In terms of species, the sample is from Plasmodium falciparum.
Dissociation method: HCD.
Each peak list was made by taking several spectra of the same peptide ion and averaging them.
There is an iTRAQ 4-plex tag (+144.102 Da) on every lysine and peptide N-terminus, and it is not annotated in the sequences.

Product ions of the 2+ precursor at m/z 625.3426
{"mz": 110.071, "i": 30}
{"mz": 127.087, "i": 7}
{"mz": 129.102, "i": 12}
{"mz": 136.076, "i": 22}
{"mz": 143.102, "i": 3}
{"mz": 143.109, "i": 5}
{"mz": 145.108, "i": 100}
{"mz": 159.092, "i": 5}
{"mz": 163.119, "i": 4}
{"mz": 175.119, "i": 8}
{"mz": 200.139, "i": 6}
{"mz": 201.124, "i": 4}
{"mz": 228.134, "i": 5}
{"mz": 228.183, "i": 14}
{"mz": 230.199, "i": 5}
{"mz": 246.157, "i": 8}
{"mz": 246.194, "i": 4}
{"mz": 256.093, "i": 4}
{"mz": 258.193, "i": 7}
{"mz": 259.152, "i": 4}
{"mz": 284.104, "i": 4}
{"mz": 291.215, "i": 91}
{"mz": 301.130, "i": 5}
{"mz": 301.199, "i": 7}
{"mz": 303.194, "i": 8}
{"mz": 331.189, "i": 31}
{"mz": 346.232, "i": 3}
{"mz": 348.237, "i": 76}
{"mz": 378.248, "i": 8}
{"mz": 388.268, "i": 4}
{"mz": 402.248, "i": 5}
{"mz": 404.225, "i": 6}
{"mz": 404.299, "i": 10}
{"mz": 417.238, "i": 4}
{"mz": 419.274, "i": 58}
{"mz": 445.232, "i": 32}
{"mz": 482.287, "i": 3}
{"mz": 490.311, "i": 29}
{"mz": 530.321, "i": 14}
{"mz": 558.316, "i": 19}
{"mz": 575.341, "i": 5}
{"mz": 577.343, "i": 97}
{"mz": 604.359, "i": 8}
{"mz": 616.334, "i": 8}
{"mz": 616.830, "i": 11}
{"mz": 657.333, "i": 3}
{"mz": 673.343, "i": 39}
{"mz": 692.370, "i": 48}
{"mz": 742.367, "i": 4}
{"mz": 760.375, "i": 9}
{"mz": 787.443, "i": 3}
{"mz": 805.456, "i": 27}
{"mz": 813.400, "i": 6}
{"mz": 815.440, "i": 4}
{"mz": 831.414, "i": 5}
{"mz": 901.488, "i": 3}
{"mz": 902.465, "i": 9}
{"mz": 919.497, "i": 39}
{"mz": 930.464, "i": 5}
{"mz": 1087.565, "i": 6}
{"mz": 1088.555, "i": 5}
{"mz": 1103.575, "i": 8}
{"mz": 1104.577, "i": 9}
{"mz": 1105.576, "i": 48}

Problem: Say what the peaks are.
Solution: 291.215 y1+ +K, 348.237 y2+ +G, 419.274 y3+ +A, 490.311 y4+ +A, 577.343 y5+ +S, 692.370 y6+ +D, 805.456 y7+ +L, 919.497 y8+ +N, 331.189 b1+ +W, 445.232 b2+ +N, 558.316 b3+ +L, 673.343 b4+ +D, 760.375 b5+ +S, 831.414 b6+ +A, 402.248 y3-NH3+, 787.443 y7-H2O+, 901.488 y8-H2O+, 742.367 b5-H2O+, 813.400 b6-H2O+, 303.194 a1+, 417.238 a2+, 530.321 a3+, 616.334 parent-H2O++, 616.830 parent-NH3++, 200.139 internal-NL-CO, 228.134 internal-NL, 159.092 immonium W, 145.108 cleaved tag

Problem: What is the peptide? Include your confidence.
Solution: WNLDSAAGK
Confidence: almost certain, 99%